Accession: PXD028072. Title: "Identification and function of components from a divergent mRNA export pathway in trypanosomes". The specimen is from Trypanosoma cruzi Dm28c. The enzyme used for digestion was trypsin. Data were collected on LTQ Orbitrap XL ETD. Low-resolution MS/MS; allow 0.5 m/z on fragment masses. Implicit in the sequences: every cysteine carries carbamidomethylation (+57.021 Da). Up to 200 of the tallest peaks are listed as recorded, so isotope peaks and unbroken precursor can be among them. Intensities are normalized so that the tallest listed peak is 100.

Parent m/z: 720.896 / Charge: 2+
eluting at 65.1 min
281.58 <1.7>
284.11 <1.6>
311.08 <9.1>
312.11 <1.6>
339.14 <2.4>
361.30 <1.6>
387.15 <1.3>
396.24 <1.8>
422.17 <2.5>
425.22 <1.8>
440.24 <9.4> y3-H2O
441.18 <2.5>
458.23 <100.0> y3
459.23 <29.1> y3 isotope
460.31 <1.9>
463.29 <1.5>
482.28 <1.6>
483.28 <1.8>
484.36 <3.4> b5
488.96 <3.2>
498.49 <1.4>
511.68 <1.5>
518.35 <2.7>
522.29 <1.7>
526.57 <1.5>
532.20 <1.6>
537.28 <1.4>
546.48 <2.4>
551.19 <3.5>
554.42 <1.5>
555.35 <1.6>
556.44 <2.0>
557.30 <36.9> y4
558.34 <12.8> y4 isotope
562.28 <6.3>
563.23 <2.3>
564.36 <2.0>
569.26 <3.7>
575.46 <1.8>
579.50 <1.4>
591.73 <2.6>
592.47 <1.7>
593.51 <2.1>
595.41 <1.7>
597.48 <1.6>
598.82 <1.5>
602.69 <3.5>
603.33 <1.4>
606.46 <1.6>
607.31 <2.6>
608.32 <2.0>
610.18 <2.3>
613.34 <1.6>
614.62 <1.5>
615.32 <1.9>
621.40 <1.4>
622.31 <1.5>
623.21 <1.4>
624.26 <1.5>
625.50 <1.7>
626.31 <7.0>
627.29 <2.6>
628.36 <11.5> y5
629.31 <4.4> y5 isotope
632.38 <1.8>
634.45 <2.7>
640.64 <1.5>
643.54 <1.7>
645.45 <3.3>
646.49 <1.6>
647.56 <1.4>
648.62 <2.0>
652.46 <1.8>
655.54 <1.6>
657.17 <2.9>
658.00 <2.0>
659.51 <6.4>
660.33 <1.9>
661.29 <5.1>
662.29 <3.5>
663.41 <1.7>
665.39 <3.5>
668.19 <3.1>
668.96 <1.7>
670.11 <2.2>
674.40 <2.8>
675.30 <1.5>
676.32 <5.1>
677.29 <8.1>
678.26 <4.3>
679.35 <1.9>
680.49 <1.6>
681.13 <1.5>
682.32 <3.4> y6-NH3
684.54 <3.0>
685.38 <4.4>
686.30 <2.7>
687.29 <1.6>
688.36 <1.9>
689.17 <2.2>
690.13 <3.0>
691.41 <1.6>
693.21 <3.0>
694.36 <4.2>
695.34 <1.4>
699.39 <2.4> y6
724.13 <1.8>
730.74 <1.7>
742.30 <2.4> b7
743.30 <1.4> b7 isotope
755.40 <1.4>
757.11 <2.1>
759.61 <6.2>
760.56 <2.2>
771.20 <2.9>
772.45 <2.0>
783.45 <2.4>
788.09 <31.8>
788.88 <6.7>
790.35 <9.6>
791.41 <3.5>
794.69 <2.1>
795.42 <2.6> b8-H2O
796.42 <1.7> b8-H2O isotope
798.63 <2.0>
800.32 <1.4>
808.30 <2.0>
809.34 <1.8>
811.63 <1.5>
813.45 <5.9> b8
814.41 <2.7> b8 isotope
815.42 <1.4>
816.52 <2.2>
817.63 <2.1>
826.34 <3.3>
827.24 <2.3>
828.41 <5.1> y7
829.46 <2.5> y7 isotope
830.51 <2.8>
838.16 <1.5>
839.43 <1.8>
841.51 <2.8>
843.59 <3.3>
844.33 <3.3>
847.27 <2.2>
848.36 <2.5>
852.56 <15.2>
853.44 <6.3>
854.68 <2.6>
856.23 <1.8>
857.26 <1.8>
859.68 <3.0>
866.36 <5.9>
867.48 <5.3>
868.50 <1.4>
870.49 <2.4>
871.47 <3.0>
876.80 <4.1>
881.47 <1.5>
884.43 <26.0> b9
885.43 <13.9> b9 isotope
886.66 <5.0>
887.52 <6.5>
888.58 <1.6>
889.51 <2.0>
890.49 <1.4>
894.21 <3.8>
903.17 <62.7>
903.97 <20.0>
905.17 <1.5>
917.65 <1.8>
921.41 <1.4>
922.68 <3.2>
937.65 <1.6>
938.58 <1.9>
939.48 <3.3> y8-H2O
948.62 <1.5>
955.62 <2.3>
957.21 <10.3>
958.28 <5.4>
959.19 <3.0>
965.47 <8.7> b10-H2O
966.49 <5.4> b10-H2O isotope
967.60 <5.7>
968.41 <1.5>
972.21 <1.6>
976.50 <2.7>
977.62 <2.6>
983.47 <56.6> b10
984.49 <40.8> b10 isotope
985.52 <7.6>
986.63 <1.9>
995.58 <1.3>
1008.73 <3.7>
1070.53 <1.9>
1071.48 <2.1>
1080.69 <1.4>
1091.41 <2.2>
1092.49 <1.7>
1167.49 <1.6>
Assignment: GISLLEEAAVPWR
Reliability: 99%
Modified residues: none; Monoisotopic mass: 1439.7773 Da; Bonds covered: 6 of 12; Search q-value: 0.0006; Residues the ladder does not order: G1-L5, P11-R13